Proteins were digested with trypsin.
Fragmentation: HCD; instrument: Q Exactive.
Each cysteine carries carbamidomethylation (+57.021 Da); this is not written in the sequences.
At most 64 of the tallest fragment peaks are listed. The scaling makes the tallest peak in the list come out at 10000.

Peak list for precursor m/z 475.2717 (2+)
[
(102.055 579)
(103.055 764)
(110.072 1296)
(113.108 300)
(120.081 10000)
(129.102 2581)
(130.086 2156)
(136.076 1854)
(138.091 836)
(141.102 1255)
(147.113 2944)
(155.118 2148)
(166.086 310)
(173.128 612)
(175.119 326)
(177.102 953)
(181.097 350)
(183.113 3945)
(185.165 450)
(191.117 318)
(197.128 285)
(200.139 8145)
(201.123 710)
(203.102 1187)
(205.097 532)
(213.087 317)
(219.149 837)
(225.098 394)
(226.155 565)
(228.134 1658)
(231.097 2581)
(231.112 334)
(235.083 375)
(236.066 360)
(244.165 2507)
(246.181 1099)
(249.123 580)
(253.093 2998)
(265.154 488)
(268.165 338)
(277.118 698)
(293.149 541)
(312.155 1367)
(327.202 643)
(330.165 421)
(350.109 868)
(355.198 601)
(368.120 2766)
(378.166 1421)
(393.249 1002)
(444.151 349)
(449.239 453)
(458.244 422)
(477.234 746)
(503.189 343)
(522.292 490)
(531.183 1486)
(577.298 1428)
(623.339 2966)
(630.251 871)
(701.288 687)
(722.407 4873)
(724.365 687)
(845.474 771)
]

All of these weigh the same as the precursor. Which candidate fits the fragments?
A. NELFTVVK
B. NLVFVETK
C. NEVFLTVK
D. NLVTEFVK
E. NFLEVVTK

D - NLVTEFVK. Ion types: b and y; matched: 2 for A, 5 for B, 2 for C, 8 for D and 1 for E.

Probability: 0.99
Fragment assignments:
* 147.113 = y1+
* 246.181 = y2+
* 393.249 = y3+
* 522.292 = y4+
* 623.339 = y5+
* 722.407 = y6+
* 228.134 = b2+
* 327.202 = b3+
* 129.102 = y1-H2O+
* 130.086 = y1-NH3+
* 200.139 = a2+
* 173.128 = VT-CO internal
* 183.113 = VT-H2O internal
* 201.123 = VT internal
* 203.102 = TE-CO internal
* 213.087 = TE-H2O internal
* 231.097 = TE internal
* 249.123 = EF-CO internal
* 277.118 = EF internal
* 312.155 = VTE-H2O internal
* 330.165 = VTE internal
* 378.166 = TEF internal
* 477.234 = VTEF internal
* 102.055 = imm. E
* 120.081 = imm. F